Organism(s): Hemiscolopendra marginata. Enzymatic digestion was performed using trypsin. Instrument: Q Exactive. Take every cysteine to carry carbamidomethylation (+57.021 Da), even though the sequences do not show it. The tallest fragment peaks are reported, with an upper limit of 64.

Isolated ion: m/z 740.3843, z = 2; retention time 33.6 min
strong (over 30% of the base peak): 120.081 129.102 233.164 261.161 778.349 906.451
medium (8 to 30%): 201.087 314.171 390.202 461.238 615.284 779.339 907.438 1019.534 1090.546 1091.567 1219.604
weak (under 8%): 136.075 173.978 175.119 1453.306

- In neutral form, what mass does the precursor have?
  Evaluating 2 × (m/z − 1.00728) gives 1478.754 Da.

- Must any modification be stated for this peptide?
  Modifications to report: none.

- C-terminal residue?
  Arginine (R).

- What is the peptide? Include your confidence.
  FLEALKYGYGYR
Assignment confidence: confident, 99%

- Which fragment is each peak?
  immonium F 120.081
immonium Y 136.075
y(1) 175.119
EA internal 201.087
a(2) 233.164
b(2) 261.161
LEA internal 314.171
b(3) 390.202
b(4) 461.238
y(5) 615.284
y(6) 778.349
y(7) 906.451
y(8) 1019.534
y(10) 1219.604

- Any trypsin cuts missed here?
  Missed after K6; count 1.

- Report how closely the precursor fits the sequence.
  The deviation from the calculated m/z of 740.3852 is -1.2 ppm.

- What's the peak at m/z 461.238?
  Ion: b(4). m/z: 461.238. Corresponds to the first 4 residues (FLEA), charge 1+.

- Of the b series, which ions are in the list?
  b2, b3 and b4.